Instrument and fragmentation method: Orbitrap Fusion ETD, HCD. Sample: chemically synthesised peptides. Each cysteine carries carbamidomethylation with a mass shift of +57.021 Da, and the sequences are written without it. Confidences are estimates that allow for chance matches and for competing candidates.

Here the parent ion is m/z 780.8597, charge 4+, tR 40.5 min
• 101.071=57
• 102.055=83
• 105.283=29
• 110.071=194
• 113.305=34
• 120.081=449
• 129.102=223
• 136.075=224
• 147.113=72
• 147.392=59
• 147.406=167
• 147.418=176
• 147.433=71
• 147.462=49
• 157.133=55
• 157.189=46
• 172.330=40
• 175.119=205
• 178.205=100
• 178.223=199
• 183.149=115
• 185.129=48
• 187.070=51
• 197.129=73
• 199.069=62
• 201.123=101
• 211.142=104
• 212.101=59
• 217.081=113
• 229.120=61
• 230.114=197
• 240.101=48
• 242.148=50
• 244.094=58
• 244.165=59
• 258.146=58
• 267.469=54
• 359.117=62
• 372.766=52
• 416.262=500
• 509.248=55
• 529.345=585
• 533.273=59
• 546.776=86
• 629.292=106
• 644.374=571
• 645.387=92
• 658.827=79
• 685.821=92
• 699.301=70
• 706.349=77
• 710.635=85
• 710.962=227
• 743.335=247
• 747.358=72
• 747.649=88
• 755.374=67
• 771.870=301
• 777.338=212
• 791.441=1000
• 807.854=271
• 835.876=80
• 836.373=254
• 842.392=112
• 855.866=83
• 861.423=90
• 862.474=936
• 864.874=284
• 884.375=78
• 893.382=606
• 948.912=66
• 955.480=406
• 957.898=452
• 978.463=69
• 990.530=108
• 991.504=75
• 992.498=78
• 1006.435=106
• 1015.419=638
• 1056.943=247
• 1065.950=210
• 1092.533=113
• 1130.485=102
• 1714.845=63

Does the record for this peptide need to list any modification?
None to report.

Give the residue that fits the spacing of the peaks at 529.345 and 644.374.
Observed difference: 115.029. Matching residue: aspartate (D). Residue mass: 115.027.

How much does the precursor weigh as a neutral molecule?
The expression (m/z − 1.00728) × 4 evaluates to 3119.410 Da.

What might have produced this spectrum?
DIRDNVIHYDDEGGGEEDTQAFDIGALR (confidence 98%)

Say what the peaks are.
101.07 (imm(Q)), 102.06 (imm(E)), 110.07 (imm(H)), 120.08 (imm(F)), 136.08 (imm(Y)), 157.13 (AL-CO internal), 175.12 (y1), 185.13 (AL internal), 187.07 (EG internal), 199.07 (DT-H2O internal), 201.12 (a2), 212.10 (TQ-H2O internal), 217.08 (DT internal), 229.12 (b2), 230.11 (TQ internal), 242.15 (IGA internal), 244.09 (EGG internal), 359.12 (DEGG internal), 416.26 (y4), 529.35 (y5), 644.37 (y6), 645.39 (y6 13C), 710.96 (b19^3), 743.34 (b12^2), 777.34 (b21^3), 791.44 (y7), 836.37 (y23^3), 862.47 (y8), 884.38 (b16-H2O^2), 893.38 (b16^2), 948.91 (b17-H2O^2), 957.90 (b17^2), 990.53 (y9), 1006.44 (b18-H2O^2), 1015.42 (b18^2), 1056.94 (b19-H2O^2), 1065.95 (b19^2)

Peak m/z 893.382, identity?
The peak at m/z 893.382 belongs to b16^2, i.e. the first 16 residues (DIRDNVIHYDDEGGGE), charge 2+.